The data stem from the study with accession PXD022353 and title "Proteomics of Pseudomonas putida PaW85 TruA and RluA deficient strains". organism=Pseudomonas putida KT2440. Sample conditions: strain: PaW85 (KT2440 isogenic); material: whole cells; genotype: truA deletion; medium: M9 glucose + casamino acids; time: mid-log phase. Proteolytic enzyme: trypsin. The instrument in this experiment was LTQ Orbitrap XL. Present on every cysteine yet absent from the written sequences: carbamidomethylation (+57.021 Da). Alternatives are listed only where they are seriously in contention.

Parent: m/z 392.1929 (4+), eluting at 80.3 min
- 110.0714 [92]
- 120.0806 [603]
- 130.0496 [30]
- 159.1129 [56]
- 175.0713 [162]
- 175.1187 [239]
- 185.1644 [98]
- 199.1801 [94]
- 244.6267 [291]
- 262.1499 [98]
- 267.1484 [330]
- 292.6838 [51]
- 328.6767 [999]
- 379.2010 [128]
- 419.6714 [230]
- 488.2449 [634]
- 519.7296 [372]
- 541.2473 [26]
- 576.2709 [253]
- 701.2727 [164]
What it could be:
1) DSVIISLHCHNDR 50%
2) DSVLISLHCHNDR 50%
The I/L forms fit the peaks equally well.
Interpreted peaks, assuming the first:
mz,ion
175.12,y1
541.25,y4
701.27,y5
419.67,y6^2+
519.73,y8^2+
576.27,y9^2+
175.07,a2
110.07,H immonium